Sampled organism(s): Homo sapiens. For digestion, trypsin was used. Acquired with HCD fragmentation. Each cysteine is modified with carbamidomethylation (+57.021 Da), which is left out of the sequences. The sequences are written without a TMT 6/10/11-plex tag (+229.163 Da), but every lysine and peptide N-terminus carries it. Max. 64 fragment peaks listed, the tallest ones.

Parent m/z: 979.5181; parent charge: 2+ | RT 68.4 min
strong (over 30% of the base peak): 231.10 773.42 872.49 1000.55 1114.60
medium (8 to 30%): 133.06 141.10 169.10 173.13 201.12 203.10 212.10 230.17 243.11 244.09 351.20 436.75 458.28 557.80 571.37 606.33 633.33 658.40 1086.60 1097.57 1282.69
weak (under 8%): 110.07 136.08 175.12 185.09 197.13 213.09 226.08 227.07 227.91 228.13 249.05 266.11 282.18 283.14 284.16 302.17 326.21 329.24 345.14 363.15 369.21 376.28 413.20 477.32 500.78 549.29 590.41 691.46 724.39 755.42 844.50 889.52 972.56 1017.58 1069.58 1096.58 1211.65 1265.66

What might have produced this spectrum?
{"VELSDVQNPAISITEN": "almost certain, 99%"}

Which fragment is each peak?
133.06 → y1 +N
363.15 → y3 +TE
329.24 → b1 +V
458.28 → b2 +E
571.37 → b3 +L
658.40 → b4 +S
773.42 → b5 +D
872.49 → b6 +V
1000.55 → b7 +Q
1114.60 → b8 +N
1211.65 → b9 +P
1282.69 → b10 +A
244.09 → y2-H2O
345.14 → y3-H2O
755.42 → b5-H2O
1096.58 → b8-H2O
1097.57 → b8-NH3
1265.66 → b10-NH3
844.50 → a6
972.56 → a7
1086.60 → a8
141.10 → PA-CO internal
169.10 → PA internal
173.13 → LS-CO internal
201.12 → LS internal
203.10 → TE-CO internal
212.10 → NP internal
213.09 → TE-H2O internal
228.13 → VQ internal
231.10 → TE internal
243.11 → QN internal
282.18 → PAI internal
283.14 → NPA internal
284.16 → SIT-H2O internal
302.17 → SIT internal
369.21 → PAIS internal
230.17 → cleaved tag

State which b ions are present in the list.
b1, b2, b3, b4, b5, b6, b7, b8, b9 and b10.